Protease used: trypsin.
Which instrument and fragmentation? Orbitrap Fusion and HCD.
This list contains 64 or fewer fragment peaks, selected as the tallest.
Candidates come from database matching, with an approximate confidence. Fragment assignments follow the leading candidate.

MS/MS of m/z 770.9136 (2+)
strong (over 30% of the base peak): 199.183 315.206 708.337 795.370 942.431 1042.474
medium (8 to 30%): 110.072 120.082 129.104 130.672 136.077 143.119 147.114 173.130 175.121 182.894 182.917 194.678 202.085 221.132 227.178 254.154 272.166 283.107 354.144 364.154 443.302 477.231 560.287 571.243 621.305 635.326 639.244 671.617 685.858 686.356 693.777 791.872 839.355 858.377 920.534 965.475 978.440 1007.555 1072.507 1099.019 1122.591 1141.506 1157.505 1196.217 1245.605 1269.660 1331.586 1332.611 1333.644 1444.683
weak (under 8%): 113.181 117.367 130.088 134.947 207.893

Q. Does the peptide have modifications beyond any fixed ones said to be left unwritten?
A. Nope.

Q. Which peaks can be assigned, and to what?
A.
120.082: immonium F
129.104: y_1-H2O
130.088: y_1-NH3
136.077: immonium Y
143.119: a_2
147.114: y_1
202.085: internal-SGG
254.154: b_3-H2O
272.166: b_3
315.206: y_3
364.154: internal-TFD
443.302: y_4
685.858: y_13(2+)
686.356: y_13(2+) isotope
920.534: y_9
1007.555: y_10
1122.591: y_11
1269.660: y_12

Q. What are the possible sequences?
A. {"GITFDSGGYSLKPAK": "99%"}
Probably co-isolated: LLEGEDAHLSSSQFSSGSQSSR (3+), giving y_1 175.121, b_2 227.178, y_6 621.305, y_7 708.337, y_8 795.370, y_14 1444.683